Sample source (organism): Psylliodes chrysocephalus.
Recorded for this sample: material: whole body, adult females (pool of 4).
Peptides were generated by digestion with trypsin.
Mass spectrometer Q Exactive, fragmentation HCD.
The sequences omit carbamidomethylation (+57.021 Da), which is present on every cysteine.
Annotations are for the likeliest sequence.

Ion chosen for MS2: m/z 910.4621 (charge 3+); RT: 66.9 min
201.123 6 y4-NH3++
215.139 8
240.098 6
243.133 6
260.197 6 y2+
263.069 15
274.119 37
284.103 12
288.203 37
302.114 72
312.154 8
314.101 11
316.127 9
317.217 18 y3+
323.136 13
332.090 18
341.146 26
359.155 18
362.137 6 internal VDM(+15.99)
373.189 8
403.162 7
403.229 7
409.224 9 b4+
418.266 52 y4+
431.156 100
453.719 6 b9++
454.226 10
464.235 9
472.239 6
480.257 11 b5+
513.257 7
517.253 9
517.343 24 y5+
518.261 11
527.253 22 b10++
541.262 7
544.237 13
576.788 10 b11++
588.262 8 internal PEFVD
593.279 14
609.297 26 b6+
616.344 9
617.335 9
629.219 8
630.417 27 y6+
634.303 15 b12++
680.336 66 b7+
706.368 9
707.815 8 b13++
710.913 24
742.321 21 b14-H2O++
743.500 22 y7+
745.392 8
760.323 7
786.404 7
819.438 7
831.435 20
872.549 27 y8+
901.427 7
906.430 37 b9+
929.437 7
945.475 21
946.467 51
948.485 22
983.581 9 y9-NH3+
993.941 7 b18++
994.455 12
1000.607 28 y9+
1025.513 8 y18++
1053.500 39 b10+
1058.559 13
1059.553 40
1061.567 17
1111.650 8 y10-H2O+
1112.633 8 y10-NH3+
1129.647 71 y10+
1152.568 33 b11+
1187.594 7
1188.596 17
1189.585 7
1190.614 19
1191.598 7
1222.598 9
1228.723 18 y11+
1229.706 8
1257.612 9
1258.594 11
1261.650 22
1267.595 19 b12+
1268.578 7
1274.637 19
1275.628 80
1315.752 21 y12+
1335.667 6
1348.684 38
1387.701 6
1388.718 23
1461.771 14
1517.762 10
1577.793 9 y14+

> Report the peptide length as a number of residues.
25 residues in total.

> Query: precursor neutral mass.
Neutral mass = 3 × (m/z − 1.00728) = 2728.364 Da.

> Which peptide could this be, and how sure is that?
ASIHAEAPEFVDM(+15.99)SVEQEILVTGIK, 0.99
Looks chimeric with: DWEISELNSQVNDLR (2+), giving 288.203 y2+; 302.114 b2+; 403.229 y3+; 431.156 b3+; 544.237 b4+; 616.344 y5+; 831.435 y7+; 945.475 y8+; 1058.559 y9+; 1187.594 y10+; 1274.637 y11+